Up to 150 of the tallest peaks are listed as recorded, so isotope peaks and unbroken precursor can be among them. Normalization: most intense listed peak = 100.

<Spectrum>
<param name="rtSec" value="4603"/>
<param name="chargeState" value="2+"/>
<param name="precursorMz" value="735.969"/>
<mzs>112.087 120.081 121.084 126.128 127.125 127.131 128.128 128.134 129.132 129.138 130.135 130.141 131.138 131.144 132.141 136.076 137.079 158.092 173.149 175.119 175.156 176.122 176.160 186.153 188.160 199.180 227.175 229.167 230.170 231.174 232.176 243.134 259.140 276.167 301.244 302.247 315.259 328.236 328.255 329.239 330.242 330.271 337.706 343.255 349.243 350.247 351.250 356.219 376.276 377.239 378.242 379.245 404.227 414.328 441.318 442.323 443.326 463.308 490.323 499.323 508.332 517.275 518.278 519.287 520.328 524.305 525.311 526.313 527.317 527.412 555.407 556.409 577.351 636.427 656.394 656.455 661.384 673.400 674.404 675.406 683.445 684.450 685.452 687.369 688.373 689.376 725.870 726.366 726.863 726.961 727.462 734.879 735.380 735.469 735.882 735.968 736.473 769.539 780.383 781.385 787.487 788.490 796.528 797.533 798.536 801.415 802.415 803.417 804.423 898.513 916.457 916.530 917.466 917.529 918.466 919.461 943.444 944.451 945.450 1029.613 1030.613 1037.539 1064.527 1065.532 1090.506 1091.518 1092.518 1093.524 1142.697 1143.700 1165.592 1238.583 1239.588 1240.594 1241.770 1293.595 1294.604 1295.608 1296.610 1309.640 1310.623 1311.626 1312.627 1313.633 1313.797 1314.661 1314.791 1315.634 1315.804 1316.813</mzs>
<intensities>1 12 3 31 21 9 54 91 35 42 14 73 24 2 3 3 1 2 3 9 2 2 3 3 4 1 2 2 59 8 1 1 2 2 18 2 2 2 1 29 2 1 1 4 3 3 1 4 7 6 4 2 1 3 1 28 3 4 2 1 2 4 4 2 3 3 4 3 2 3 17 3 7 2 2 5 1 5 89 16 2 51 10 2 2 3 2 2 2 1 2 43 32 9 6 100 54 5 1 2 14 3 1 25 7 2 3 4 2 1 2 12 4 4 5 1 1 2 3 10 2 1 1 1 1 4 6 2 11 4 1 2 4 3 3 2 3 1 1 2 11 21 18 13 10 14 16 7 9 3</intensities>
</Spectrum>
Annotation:
| m/z | ion |
|---|---|
| 376.276 | y1 +K[TMT6plex] |
| 463.308 | y2 +S |
| 520.328 | y3 +G |
| 577.351 | y4 +G |
| 674.404 | y5 +P |
| 337.706 | y5(2+) |
| 787.487 | y6 +I |
| 916.530 | y7 +E |
| 1029.613 | y8 +I |
| 1142.697 | y9 +L |
| 329.239 | b1 +[TMT6plex]-V |
| 442.323 | b2 +L |
| 555.407 | b3 +I |
| 684.450 | b4 +E |
| 797.533 | b5 +I |
| 656.394 | y5-H2O |
| 898.513 | y7-H2O |
| 301.244 | a1 |
| 414.328 | a2 |
| 527.412 | a3 |
| 656.455 | a4 |
| 769.539 | a5 |
| 726.961 | p-H2O(2+) |
| 735.968 | p(2+) |
| 199.180 | LI-CO internal |
| 227.175 | LI internal |
| 243.134 | IE internal |
| 356.219 | LIE internal |
| 230.170 | cleaved tag |
| 126.128 | reporter |
| 127.125 | reporter |
| 127.131 | reporter |
| 128.128 | reporter |
| 128.134 | reporter |
| 129.132 | reporter |
| 129.138 | reporter |
| 130.135 | reporter |
| 130.141 | reporter |
| 131.138 | reporter |
| 131.144 | reporter |
| 132.141 | reporter M+1 |
| 231.174 | cleaved tag M+1 |
| 232.176 | cleaved tag M+2 |
| 302.247 | a1 M+1 |
| 330.242 | b1 M+1 |
| 443.326 | b2 M+1 |
| 556.409 | b3 M+1 |
| 675.406 | y5 M+1 |
| 685.452 | b4 M+1 |
| 727.462 | p-H2O(2+) M+1 |
| 736.473 | p(2+) M+1 |
| 788.490 | y6 M+1 |
| 798.536 | b5 M+1 |
| 917.529 | y7 M+1 |
| 1030.613 | y8 M+1 |
| 1143.700 | y9 M+1 |
Likeliest peptide: [TMT6plex]-VLIEIPGGSK[TMT6plex] - 99%
Modified residues: a TMT 6/10/11-plex tag on the N-terminus and a TMT 6/10/11-plex tag on K10; Chemical formula: C62[13C]8H121N13[15N]2O18; Monoisotopic mass: 1469.9223 Da; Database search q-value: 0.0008; Protein match: Inorganic pyrophosphatase (ppa, Q31NF6); Residues: 17-26; Protein's organism: Synechococcus elongatus; Precursor neutral mass: 1469.923 Da; Cleavage: one end was not made by the enzyme; Stretches of unproven order: none

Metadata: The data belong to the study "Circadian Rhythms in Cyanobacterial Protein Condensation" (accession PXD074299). The specimen is from Synechococcus elongatus PCC 7942 = FACHB-805. Sample details: strain: PCC 7942; time: dusk; extract: insoluble pellet fraction. Protease used: trypsin. Fragmentation by HCD; spectra measured on Orbitrap Fusion Lumos.